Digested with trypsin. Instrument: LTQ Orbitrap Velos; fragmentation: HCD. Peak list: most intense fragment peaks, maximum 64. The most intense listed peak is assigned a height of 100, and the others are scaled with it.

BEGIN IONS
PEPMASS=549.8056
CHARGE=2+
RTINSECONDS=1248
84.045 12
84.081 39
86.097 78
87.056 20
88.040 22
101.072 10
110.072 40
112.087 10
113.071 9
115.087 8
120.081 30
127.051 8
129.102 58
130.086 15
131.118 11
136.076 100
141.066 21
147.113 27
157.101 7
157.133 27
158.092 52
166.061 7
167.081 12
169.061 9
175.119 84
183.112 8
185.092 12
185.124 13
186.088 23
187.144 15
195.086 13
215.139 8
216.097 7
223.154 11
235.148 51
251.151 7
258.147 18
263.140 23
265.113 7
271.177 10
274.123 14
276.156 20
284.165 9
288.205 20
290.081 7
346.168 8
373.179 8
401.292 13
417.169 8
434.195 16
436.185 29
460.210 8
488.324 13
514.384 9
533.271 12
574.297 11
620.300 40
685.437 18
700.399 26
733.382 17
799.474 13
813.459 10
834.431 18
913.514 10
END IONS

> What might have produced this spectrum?
1. NANNGNLLLR - 99%

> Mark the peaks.
175.119 = y1; 86.097 = immonium L/I; 158.092 = a2; 186.088 = b2; 87.056 = a1; 288.205 = y2; 685.437 = y6; 401.292 = y3; 799.474 = y7; 913.514 = y8; 112.087 = immonium R-NH3; 271.177 = y2-NH3; 169.061 = b2-NH3
Probable co-eluting peptide: VYTLSVSGDR (2+), giving 263.140 = b2; 533.271 = y5; 620.300 = y6; 733.382 = y7; 834.431 = y8